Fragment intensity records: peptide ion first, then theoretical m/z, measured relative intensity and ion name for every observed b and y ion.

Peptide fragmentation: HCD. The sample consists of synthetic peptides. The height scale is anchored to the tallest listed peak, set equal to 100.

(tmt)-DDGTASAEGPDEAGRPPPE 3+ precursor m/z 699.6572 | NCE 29
148.06 [18] = y1
245.11 [18] = y2
342.17 [18] = y3
345.20 [9] = b1
439.22 [66] = y4
460.22 [6] = b2
532.75 [23] = y10++
561.26 [7] = y11++
618.29 [10] = b4
652.34 [30] = y6
689.33 [14] = b5
723.38 [24] = y7
776.36 [19] = b6
829.88 [100] = b15++
847.40 [22] = b7
852.42 [11] = y8
967.45 [6] = y9
976.44 [32] = b8
1033.46 [22] = b9
1064.50 [21] = y10
1121.52 [11] = y11
1250.56 [5] = y12

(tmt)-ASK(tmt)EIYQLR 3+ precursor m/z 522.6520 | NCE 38
175.12 [84] = y1
288.20 [5] = y2
301.21 [16] = b1
373.25 [8] = b3++
388.24 [3] = b2
416.26 [6] = y3
437.77 [92] = b4++
494.32 [100] = b5++
575.85 [80] = b6++
579.32 [14] = y4
589.86 [8] = y7++
633.37 [30] = y8++
639.88 [86] = b7++
692.41 [17] = y5
696.42 [30] = b8++
821.45 [7] = y6

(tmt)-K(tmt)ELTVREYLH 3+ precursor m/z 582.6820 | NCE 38
156.08 [100] = y1
269.16 [5] = y2
294.22 [6] = b1++
358.74 [11] = b2++
415.28 [5] = b3++
432.22 [1] = y3
465.80 [9] = b4++
515.34 [5] = b5++
587.43 [3] = b1
593.39 [3] = b6++
657.91 [5] = b7++
716.47 [1] = b2
739.44 [7] = b8++
917.48 [1] = y7
1030.57 [1] = y8
1159.61 [2] = y9

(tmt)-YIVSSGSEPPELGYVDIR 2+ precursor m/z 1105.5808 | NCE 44
175.12 [51] = y1
288.20 [100] = y2
393.23 [97] = b1
403.23 [3] = y3
506.32 [45] = b2
605.39 [19] = b3
692.42 [9] = b4
722.38 [2] = y6
779.45 [3] = b5
835.47 [8] = y7
836.47 [9] = b6
923.50 [6] = b7
964.51 [1] = y8
1052.55 [7] = b8
1061.56 [2] = y9
1158.62 [14] = y10

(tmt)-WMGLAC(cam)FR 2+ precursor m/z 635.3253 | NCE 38
175.12 [100] = y1
322.19 [20] = y2
416.25 [74] = b1
482.22 [9] = y3
547.29 [29] = b2
553.26 [14] = y4
604.31 [56] = b3
666.34 [8] = y5
717.40 [60] = b4
723.36 [42] = y6
788.43 [60] = b5
854.40 [54] = y7
948.46 [23] = b6

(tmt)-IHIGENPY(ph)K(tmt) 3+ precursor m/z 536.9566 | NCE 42
240.66 [14] = b2++
297.20 [4] = b3++
325.71 [14] = b4++
343.25 [43] = b1
358.68 [100] = y3++
376.28 [36] = y1
390.23 [9] = b5++
447.26 [6] = b6++
480.31 [90] = b2
593.40 [10] = b3
619.31 [22] = y2
650.42 [6] = b4
716.36 [29] = y3
779.46 [5] = b5
830.40 [2] = y4
893.50 [4] = b6

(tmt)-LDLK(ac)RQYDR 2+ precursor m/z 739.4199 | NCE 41
175.12 [100] = y1
290.15 [5] = y2
343.25 [29] = b1
449.29 [5] = b5++
453.21 [6] = y3
458.28 [77] = b2
510.78 [11] = y7++
571.37 [15] = b3
581.27 [6] = y4
652.36 [9] = b8++
741.47 [17] = b4
897.57 [3] = b5
1303.72 [7] = b8

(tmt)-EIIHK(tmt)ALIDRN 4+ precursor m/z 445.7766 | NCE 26
289.16 [7] = y2
359.21 [10] = b1
360.57 [81] = b5+++
361.72 [50] = b4++
384.25 [77] = b6+++
399.24 [19] = y8+++
404.19 [10] = y3
421.94 [24] = b7+++
459.64 [8] = b8+++
472.30 [51] = b2
497.98 [14] = b9+++
517.27 [47] = y4
529.83 [99] = y7++
540.35 [4] = b5++
585.38 [100] = b3
598.36 [47] = y8++
630.36 [32] = y5
654.90 [4] = y9++
701.39 [72] = y6

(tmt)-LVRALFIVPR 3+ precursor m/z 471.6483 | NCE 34
175.12 [46] = y1
272.17 [30] = y2
299.72 [58] = b3++
316.20 [7] = y5++
335.23 [11] = b4++
343.25 [20] = b1
371.24 [38] = y3
391.78 [9] = b5++
442.32 [17] = b2
465.31 [52] = b6++
484.32 [75] = y4
486.31 [4] = y8++
521.85 [82] = b7++
535.85 [15] = y9++
571.39 [100] = b8++
619.91 [9] = b9++
631.39 [70] = y5
744.48 [17] = y6
815.51 [20] = y7
929.61 [3] = b6
1042.70 [6] = b7
1141.77 [2] = b8

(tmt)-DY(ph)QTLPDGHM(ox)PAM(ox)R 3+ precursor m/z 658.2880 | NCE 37
175.12 [35] = y1
322.15 [2] = y2
345.20 [30] = b1
387.67 [7] = y6++
416.18 [15] = y7++
473.70 [4] = y8++
522.22 [24] = y9++
588.23 [48] = b2
637.28 [36] = y5
668.79 [18] = b9++
716.29 [72] = b3
742.31 [4] = b10++
774.34 [11] = y6
817.33 [100] = b4
831.36 [7] = y7
930.42 [58] = b5
946.39 [4] = y8
1043.44 [17] = y9
1142.50 [14] = b7
1199.52 [12] = b8

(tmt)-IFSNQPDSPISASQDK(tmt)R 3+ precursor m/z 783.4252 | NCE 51
175.12 [34] = y1
266.69 [14] = y2++
343.25 [100] = b1
490.32 [56] = b2
532.38 [34] = y2
577.35 [31] = b3
647.40 [2] = y3
691.40 [23] = b4
775.46 [2] = y4
819.46 [8] = b5
862.49 [2] = y5
916.51 [1] = b6
933.53 [1] = y6
1020.56 [3] = y7
1031.54 [1] = b7

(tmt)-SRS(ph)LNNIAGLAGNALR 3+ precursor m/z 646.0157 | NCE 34
175.12 [58] = y1
237.16 [9] = b2++
288.20 [4] = y2
317.20 [3] = b1
320.65 [28] = b3++
359.24 [4] = y3
434.22 [34] = b5++
491.24 [100] = b6++
530.30 [28] = y5
547.78 [53] = b7++
583.30 [31] = b8++
601.34 [49] = y6
611.81 [19] = b9++
668.35 [13] = b10++
703.87 [5] = b11++
714.43 [12] = y7
771.45 [71] = y8
789.40 [8] = b13++
824.92 [4] = b14++
842.48 [90] = y9
955.57 [14] = y10
1069.61 [10] = y11
1183.65 [4] = y12
1296.74 [5] = y13